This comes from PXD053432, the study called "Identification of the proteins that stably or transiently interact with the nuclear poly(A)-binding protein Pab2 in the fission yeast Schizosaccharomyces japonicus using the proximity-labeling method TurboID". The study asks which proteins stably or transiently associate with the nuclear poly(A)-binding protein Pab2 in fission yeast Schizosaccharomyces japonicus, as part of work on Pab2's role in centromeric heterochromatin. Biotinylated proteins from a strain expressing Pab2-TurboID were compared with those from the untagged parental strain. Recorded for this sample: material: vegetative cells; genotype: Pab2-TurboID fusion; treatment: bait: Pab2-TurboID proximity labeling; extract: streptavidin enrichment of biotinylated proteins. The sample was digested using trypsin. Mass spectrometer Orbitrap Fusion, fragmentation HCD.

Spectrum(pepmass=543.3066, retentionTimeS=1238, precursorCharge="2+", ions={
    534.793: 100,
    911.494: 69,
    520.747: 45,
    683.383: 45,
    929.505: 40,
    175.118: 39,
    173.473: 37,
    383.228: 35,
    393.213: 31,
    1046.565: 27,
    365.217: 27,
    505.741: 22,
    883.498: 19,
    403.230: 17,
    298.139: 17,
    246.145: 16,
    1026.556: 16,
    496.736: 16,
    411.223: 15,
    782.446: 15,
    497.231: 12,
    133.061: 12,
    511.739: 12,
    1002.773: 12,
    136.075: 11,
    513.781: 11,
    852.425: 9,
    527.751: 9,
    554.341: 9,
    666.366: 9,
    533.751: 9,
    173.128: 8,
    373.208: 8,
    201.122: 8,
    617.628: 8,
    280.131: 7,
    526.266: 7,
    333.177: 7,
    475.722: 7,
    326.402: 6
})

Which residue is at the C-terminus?
Arginine (R)

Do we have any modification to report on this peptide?
Modifications to report: none.

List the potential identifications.
RGVIQEVER
Match confidence: high
Alternative assignments: none in contention

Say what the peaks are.
y1 = 175.118, y3 = 403.230, y8 = 929.505, b5 = 554.341, b6 = 683.383, b7 = 782.446, b8 = 911.494, a8 = 883.498, precursor-NH3++ = 534.793

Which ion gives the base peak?
m/z 534.793 represents precursor-NH3++, namely the whole peptide after loss of ammonia.

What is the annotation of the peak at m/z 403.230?
mz=403.230; ion=y3; description=the last 3 residues (VER), charge 1+